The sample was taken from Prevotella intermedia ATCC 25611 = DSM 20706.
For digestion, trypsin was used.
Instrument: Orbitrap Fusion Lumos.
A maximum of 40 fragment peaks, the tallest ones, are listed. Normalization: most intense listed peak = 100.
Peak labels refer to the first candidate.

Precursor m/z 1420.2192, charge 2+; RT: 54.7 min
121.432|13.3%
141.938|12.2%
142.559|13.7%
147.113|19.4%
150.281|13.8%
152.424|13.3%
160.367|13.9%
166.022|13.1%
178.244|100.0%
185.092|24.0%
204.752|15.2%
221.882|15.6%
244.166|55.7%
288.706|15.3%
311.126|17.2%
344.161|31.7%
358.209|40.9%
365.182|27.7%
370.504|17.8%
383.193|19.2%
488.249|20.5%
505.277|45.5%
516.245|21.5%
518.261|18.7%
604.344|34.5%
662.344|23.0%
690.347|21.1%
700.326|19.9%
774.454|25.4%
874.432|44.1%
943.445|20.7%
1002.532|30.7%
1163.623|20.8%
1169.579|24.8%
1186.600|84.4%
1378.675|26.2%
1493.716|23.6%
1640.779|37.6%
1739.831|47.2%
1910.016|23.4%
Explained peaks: 244.166 (y2); 1739.831 (y16); 505.277 (y4); 358.209 (y3); 1640.779 (y15); 604.344 (y5); 1002.532 (y10); 1378.675 (y13); 774.454 (y7); 1493.716 (y14); 488.249 (y4-NH3); 147.113 (y1); 383.193 (internal PSPT)
Sequence: LIPSPTYTAGVVFDSSW[+15.9949]GGNGLVFNPK
ID confidence: 40%
Neutral mass: 2838.424 Da